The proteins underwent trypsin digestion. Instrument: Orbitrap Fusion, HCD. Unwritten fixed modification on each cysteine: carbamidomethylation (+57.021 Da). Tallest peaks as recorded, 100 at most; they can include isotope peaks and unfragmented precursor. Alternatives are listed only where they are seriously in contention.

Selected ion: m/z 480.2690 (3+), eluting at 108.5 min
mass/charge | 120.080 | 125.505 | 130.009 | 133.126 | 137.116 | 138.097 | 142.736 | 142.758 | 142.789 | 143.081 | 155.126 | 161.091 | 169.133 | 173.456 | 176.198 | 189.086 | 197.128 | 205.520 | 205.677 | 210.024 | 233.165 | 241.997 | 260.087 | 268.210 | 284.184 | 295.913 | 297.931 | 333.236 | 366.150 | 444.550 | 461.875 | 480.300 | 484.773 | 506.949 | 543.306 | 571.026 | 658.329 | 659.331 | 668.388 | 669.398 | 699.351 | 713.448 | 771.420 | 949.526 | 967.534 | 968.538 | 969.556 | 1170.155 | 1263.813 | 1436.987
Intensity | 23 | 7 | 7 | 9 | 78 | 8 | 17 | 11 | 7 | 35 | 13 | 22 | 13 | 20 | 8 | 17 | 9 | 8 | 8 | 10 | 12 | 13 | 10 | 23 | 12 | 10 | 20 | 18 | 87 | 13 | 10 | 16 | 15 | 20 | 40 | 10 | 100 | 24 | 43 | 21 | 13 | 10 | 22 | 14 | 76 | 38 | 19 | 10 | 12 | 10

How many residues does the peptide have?
Residue count: 13.

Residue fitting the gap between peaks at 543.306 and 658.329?
The gap is 115.023, which matches aspartate (D), residue mass 115.027.

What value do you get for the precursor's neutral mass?
M = (m/z − 1.00728) × 3 = 1437.785 Da.

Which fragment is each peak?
[(120.080, "F immonium"), (137.116, "y1-H2O"), (155.126, "y1"), (161.091, "a2"), (169.133, "int. PV-CO"), (189.086, "b2"), (197.128, "int. PV"), (260.087, "int. DGS"), (268.210, "y2"), (284.184, "int. FK(+8)"), (333.236, "int. K(+8)PV"), (543.306, "y5"), (658.329, "y6"), (659.331, "y6 isotope"), (668.388, "b6"), (771.420, "y7"), (949.526, "y9-H2O"), (967.534, "y9"), (968.538, "y9 isotope")]

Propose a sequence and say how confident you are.
STFK(+8)PVIDGSMLK(+8)
Confidence in the match: 0.99